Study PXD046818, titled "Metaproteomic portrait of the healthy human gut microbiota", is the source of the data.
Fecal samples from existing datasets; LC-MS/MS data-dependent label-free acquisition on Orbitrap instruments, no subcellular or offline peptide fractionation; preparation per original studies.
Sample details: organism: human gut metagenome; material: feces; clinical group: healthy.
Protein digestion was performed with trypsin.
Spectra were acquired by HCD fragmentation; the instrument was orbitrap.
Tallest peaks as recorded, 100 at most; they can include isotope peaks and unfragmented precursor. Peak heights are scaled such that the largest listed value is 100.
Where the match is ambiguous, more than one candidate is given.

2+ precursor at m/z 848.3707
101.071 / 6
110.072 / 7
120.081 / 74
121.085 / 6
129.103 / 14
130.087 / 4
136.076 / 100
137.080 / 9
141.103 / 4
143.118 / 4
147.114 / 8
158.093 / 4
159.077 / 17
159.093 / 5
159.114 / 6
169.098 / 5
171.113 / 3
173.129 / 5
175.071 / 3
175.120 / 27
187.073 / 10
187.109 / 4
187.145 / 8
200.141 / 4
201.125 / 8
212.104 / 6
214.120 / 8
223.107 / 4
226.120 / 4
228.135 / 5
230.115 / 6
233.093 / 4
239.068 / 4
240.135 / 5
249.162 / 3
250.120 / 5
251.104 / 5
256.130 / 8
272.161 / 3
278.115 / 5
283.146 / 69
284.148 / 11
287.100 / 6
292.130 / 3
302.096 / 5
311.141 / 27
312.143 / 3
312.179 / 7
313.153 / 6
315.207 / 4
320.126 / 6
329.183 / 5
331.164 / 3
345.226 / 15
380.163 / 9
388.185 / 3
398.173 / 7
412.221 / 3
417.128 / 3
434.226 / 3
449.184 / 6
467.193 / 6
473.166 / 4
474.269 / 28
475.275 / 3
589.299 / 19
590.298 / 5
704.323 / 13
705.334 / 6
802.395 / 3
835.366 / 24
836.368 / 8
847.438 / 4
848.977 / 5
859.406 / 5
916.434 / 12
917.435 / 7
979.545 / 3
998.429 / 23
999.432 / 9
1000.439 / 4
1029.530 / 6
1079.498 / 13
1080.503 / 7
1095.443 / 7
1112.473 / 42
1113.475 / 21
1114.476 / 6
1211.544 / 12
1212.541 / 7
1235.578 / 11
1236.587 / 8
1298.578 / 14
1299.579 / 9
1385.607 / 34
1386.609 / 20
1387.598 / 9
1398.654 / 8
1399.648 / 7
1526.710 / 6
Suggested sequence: FYSSVNYMDDEGIR
Chance of being right: 99%
Close rivals: nothing close
PTMs: none | Calculated mass: 1694.7246 Da | Bonds covered: 11 of 13 | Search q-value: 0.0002 | Precursor neutral mass: 1694.727 Da | Order taken from the database: F1-Y2, G12-I13
Peaks accounted for:
175.12 y1 +R
345.23 y3 +GI
474.27 y4 +E
589.30 y5 +D
704.32 y6 +D
835.37 y7 +M
998.43 y8 +Y
1112.47 y9 +N
1211.54 y10 +V
1298.58 y11 +S
1385.61 y12 +S
311.14 b2 +FY
398.17 b3 +S
158.09 y1-NH3
1095.44 y9-NH3
380.16 b3-H2O
467.19 b4-H2O
283.15 a2
143.12 GI-CO internal
159.08 EG-CO internal
159.11 SV-CO internal
169.10 SV-H2O internal
171.11 GI internal
175.07 SS internal
187.07 EG internal
187.11 SV internal
214.12 VN internal
223.11 YS-CO internal
233.09 YS-H2O internal
250.12 NY-CO internal
251.10 YS internal
278.12 NY internal
388.19 SSVN internal
417.13 DDEG internal
120.08 immonium F
136.08 immonium Y
121.09 immonium F 13C
137.08 immonium Y 13C
284.15 a2 13C
312.14 b2 13C
475.28 y4 13C
590.30 y5 13C
836.37 y7 13C
999.43 y8 13C
1000.44 y8 13C2
1113.48 y9 13C
1114.48 y9 13C2
1212.54 y10 13C
1299.58 y11 13C
1386.61 y12 13C